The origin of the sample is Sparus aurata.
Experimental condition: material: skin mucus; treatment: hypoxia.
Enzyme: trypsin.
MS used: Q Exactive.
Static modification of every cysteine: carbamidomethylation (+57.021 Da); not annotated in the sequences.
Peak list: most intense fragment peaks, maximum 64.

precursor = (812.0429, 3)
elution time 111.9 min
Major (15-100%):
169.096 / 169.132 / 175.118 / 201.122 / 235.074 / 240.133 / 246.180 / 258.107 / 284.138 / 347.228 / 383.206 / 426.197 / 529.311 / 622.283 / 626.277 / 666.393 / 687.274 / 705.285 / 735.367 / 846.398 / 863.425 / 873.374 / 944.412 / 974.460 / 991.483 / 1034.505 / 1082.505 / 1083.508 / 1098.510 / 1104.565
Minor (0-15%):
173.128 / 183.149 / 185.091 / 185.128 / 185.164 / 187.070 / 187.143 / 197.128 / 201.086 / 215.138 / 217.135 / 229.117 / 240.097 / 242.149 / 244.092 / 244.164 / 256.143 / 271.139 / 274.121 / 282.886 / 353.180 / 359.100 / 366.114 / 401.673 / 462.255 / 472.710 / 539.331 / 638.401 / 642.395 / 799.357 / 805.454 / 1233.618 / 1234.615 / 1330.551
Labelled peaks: 246.180 y2 +VK | 347.228 y3 +T | 462.255 y4 +D | 622.283 y5 +C | 735.367 y6 +L | 863.425 y7 +Q | 991.483 y8 +Q | 1104.565 y9 +I | 1233.618 y10 +E | 274.121 b2 +LC | 705.285 b7 | 873.374 b9 +PA | 944.412 b10 +A | 1330.551 b14 | 846.398 y7-NH3 | 974.460 y8-NH3 | 687.274 b7-H2O | 240.133 int PAA | 258.107 int AAD | 426.197 int PAAAD | 1234.615 y10 iso1
Shortlist:
1. LCGGTSEPAAADAEIQQLCDTVK (99%)
Elemental formula: C99H164N28O39S2 | Explained intensity: 37% | Protein: Cystatin-B (LOC115570104, A0A671WCN9) | Protein positions: 4-26 | Measured neutral mass: 2433.107 Da | Specificity: one end was not made by the enzyme